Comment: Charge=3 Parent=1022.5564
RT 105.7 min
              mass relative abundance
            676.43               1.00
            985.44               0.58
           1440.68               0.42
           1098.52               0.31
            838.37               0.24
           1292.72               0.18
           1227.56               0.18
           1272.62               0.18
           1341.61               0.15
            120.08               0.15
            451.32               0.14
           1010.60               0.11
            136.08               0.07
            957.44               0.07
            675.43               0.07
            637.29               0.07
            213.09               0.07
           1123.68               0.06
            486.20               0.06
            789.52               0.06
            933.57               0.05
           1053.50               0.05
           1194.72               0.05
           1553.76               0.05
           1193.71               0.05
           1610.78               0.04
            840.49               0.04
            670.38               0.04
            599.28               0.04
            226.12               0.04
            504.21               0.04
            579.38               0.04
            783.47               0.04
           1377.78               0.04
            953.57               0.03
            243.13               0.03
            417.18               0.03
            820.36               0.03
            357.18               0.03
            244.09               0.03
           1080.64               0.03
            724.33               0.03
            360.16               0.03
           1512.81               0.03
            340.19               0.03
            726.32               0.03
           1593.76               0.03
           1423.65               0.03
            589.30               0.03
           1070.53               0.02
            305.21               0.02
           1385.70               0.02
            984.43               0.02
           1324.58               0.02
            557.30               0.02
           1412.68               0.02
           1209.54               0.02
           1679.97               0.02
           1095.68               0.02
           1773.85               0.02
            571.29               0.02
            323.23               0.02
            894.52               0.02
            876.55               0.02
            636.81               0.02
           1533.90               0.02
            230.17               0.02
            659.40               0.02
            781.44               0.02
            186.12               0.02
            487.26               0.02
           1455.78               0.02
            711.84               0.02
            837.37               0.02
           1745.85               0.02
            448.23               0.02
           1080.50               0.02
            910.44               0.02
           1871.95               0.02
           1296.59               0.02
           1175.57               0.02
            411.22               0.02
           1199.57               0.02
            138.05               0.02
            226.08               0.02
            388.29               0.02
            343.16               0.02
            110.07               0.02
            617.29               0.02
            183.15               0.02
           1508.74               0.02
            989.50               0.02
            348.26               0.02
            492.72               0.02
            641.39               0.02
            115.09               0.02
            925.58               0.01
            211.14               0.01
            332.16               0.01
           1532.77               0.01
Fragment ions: y10 (989.50); y12 +GE (1175.57); y13 +P (1272.62); y13++ (636.81); y14 +L (1385.70); y15 +F (1532.77); y18 +PLE (1871.95); b2 +[TMTpro]-DH (557.30); b3 +L (670.38); b4 +I (783.47); b5 +G (840.49); b6 +I (953.57); b7 +G (1010.60); b8 +I (1123.68); b9 +A (1194.72); b12 +PLE (1533.90); a6 (925.58); a8 (1095.68); immonium H (110.07); immonium F (120.08); intact tag (305.21)
Best candidate: [TMTpro]-DHLIGIGIAPLEFLPGENADSLGLSGR - 90%
Modifications: a TMTpro tag on the N-terminus | Chemical formula: C131[13C]7H222N34[15N]2O42 | Calculated mass: 3064.6518 Da | Error: -1.4 ppm | Share of listed intensity explained: 15% | Bonds covered: 13 of 26 | Protein's organism: Rattus norvegicus | Neutral mass: 3064.647 Da | Order taken from the database: D1-H2, P10-E12, G16-E17, N18-R27
Likely also present: [TMTpro]-GC[Carbamidomethyl]DSNFIENVLGYPDFGSIPQK[TMTpro] (3+, m/z 1022.52): y1 (451.32); y2 (579.38); b3 (637.29); y3 (676.43); b4 (724.33); y4 (789.52); b5 (838.37); y5 (876.55); y6 (933.57); b6 (985.44); y7 (1080.64); b7 (1098.52); b8 (1227.56); y9 (1292.72); b9 (1341.61); b10 (1440.68); y10 (1455.78); y11 (1512.81); b11 (1553.76); b12 (1610.78); b13 (1773.85)

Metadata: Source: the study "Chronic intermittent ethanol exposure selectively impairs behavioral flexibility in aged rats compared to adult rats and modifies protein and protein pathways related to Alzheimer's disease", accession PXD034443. Biological source: Rattus norvegicus. Sample details: material: hippocampus; time: young adult (8 weeks old at start); tmt mix: ethanol gavage and water gavage rats; fraction: 5. The sample was digested using trypsin. Measured on Q Exactive HF.